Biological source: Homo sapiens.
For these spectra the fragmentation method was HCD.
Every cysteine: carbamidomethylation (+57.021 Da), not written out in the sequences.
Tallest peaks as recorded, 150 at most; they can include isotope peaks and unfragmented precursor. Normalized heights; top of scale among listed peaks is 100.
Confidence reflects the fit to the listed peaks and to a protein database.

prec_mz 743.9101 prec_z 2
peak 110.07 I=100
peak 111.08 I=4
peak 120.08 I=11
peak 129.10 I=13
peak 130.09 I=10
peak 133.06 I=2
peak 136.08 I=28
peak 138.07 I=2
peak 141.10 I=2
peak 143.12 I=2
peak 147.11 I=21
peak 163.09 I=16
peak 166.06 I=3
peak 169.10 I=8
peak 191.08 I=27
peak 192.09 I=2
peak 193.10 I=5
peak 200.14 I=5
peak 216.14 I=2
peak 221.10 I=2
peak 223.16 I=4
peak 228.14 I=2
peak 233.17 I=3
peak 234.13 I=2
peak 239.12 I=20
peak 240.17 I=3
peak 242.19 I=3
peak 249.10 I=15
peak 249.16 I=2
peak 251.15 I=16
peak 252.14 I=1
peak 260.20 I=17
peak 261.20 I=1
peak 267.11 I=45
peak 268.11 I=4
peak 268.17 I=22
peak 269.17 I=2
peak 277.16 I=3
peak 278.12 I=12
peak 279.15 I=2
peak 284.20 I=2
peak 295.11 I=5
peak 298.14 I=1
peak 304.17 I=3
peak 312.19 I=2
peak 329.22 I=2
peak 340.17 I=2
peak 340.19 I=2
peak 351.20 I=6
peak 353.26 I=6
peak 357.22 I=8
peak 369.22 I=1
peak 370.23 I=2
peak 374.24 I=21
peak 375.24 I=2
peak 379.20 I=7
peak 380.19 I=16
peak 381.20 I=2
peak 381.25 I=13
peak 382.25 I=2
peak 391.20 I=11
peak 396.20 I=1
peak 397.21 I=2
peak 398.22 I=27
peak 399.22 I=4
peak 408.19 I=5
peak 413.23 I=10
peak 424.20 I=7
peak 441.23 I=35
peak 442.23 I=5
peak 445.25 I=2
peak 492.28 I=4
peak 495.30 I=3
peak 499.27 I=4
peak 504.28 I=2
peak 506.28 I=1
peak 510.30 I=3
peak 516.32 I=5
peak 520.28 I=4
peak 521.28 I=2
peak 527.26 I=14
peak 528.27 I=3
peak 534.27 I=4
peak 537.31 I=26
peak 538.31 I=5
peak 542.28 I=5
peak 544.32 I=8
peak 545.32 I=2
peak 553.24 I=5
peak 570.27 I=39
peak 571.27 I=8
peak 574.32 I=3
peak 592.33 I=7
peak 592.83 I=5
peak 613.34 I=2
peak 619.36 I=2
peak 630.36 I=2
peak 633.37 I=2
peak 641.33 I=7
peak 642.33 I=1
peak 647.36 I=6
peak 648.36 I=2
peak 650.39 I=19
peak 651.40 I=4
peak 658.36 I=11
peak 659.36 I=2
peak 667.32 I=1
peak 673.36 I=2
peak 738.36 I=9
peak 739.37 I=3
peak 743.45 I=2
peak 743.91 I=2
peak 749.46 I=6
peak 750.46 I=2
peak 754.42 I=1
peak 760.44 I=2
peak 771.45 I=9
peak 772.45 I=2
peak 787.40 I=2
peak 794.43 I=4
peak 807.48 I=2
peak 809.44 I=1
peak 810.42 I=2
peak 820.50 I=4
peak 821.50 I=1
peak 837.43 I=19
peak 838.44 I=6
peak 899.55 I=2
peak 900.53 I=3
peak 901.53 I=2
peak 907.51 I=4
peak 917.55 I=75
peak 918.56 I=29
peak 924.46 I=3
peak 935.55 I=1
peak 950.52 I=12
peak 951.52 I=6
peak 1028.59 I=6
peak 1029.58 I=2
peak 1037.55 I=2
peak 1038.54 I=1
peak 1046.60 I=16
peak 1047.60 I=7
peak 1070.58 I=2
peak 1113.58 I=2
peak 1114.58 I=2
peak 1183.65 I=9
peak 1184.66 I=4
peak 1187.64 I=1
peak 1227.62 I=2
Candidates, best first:
#1 [+43.0058]-FLHEPAVLYNLK - 99%
Modifications: carbamylation on the N-terminus | Chemical formula: C71H107N17O18 | Monoisotopic mass: 1485.7980 Da | Share of listed intensity explained: 81% | Bonds covered: 11 of 11 | Measured neutral mass: 1485.806 Da
Interpreted peaks: 110.07 [imm(H)] | 111.08 [imm(H) iso1] | 120.08 [imm(F)] | 129.10 [y1-H2O] | 130.09 [y1-NH3] | 136.08 [imm(Y)] | 141.10 [int(PA-CO)] | 147.11 [y1] | 163.09 [a1] | 169.10 [int(PA)] | 191.08 [b1] | 192.09 [b1 iso1] | 200.14 [int(NL-CO)] | 223.16 [int(LH-CO)] | 228.14 [int(NL)] | 239.12 [int(HE-CO)] | 242.19 [y2-H2O] | 249.10 [int(HE-H2O)] | 249.16 [int(LY-CO)] | 251.15 [int(LH)] | 260.20 [y2] | 261.20 [y2 iso1] | 267.11 [int(HE)] | 268.11 [int(HE) iso1] | 268.17 [int(PAV)] | 269.17 [int(PAV) iso1] | 277.16 [int(LY)] | 278.12 [int(YN)] | 284.20 [int(AVL)] | 298.14 [int(EPA)] | 304.17 [b2] | 357.22 [y3-NH3] | 374.24 [y3] | 375.24 [y3 iso1] | 380.19 [int(LHE)] | 381.20 [int(LHE) iso1] | 381.25 [int(PAVL)] | 382.25 [int(PAVL) iso1] | 391.20 [int(LYN)] | 397.21 [int(EPAV)] | 413.23 [a3] | 441.23 [b3] | 442.23 [b3 iso1] | 504.28 [int(LYNL)] | 520.28 [y4-NH3] | 521.28 [y4-NH3 iso1] | 537.31 [y4] | 538.31 [y4 iso1] | 542.28 [a4] | 544.32 [int(PAVLY)] | 545.32 [int(PAVLY) iso1] | 570.27 [b4] | 571.27 [b4 iso1] | 592.33 [y10^2+] | 592.83 [y10^2+ iso1] | 633.37 [y5-NH3] | 650.39 [y5] | 651.40 [y5 iso1] | 658.36 [int(PAVLYN)] | 659.36 [int(PAVLYN) iso1] | 667.32 [b5] | 738.36 [b6] | 739.37 [b6 iso1] | 743.91 [precursor^2+] | 749.46 [y6] | 750.46 [y6 iso1] | 809.44 [a7] | 820.50 [y7] | 821.50 [y7 iso1] | 837.43 [b7] | 838.44 [b7 iso1] | 900.53 [y8-NH3] | 901.53 [y8-NH3 iso1] | 917.55 [y8] | 918.56 [y8 iso1] | 950.52 [b8] | 951.52 [b8 iso1] | 1028.59 [y9-H2O] | 1029.58 [y9-H2O iso1] | 1046.60 [y9] | 1047.60 [y9 iso1] | 1113.58 [b9] | 1114.58 [b9 iso1] | 1183.65 [y10] | 1184.66 [y10 iso1] | 1227.62 [b10]